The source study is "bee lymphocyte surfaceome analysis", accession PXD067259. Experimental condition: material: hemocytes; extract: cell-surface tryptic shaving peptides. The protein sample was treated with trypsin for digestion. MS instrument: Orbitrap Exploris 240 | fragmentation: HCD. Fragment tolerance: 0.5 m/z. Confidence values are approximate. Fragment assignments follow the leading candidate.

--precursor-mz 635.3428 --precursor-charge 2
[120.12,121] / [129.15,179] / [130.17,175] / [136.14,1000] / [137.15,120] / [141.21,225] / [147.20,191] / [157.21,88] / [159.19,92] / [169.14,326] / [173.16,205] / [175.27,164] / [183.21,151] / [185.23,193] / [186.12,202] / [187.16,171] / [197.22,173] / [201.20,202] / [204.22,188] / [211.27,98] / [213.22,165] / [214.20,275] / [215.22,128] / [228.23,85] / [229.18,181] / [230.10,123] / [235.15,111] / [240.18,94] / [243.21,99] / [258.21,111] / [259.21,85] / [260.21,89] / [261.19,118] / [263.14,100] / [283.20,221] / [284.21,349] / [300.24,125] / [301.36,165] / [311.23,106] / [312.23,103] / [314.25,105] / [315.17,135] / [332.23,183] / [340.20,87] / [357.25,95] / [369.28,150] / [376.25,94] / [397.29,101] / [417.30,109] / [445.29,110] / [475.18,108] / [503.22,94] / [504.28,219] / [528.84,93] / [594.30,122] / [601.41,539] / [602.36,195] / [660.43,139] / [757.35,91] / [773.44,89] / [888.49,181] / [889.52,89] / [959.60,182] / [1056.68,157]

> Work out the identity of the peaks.
ion	m/z
y1-H2O	129.15
y1	147.20
a2 or y2-H2O	186.12
b2-NH3	197.22
y2	204.22
b2	214.20
a3	283.20
b3	311.23
y3-H2O	314.25
y3	332.23
y4	445.29
y10++	528.84
y6	660.43
y7	773.44
y8	888.49
y8 M+1	889.52
y9	959.60
y10	1056.68

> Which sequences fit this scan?
* VNPADINTIQGK [confident, 99%]

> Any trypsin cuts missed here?
It has none.

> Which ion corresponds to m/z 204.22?
The ion at m/z 204.22 is y2, corresponding to the last 2 residues (GK), charge 1+.

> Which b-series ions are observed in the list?
b2 and b3.